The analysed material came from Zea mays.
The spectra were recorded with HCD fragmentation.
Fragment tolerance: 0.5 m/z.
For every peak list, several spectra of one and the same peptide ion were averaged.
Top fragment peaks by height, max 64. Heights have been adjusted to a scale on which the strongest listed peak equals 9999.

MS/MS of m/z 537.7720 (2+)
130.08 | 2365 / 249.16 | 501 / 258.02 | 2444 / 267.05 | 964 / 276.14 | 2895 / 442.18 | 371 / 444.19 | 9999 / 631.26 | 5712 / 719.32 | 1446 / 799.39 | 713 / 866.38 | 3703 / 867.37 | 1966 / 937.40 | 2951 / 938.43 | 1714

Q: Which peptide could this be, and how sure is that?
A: HAFFQPAEK (very strong)

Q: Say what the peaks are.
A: 130.08 -> y1-17; 258.02 -> y2-18; 276.14 -> y2; 444.19 -> y4; 631.26 -> b5; 719.32 -> y6; 799.39 -> b7; 866.38 -> y7; 867.37 -> y7 13C; 937.40 -> y8; 938.43 -> y8 13C

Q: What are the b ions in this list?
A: b5 and b7.

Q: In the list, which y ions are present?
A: y2, y4, y6, y7 and y8.